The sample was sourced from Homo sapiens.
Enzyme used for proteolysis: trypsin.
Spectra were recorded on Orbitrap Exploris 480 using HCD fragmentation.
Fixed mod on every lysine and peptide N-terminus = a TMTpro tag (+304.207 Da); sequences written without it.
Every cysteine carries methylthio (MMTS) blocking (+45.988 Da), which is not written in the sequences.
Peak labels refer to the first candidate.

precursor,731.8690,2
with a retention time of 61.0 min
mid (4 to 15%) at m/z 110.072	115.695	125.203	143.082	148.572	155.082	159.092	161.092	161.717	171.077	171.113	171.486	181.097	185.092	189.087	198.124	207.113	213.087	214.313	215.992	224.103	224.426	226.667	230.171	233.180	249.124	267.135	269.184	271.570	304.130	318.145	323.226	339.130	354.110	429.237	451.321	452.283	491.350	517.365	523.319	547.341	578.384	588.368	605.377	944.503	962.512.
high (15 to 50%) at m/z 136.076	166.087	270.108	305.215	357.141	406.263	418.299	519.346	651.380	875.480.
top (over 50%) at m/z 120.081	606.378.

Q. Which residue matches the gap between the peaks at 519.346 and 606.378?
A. Observed difference: 87.032. Matching residue: serine (S). Residue mass: 87.032.

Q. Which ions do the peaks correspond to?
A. 166.087 -> y1, 267.135 -> y2, 406.263 -> b1, 519.346 -> b2, 606.378 -> b3, 875.480 -> b6, 962.512 -> b7, 249.124 -> y2-H2O, 588.368 -> b3-H2O, 944.503 -> b7-H2O, 491.350 -> a2, 578.384 -> a3, 155.082 -> int PG, 161.092 -> int ST-CO, 171.077 -> int ST-H2O, 185.092 -> int SP, 189.087 -> int ST, 270.108 -> int PGD, 357.141 -> int SPGD, 120.081 -> immonium F, 305.215 -> intact tag

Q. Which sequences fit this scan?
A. TLSPGDSFSTF (99%)

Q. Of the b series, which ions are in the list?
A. b1, b2, b3, b6 and b7.

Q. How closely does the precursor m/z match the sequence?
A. Calculated m/z 731.8729 implies an error of -5.3 ppm.

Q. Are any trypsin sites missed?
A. There are none.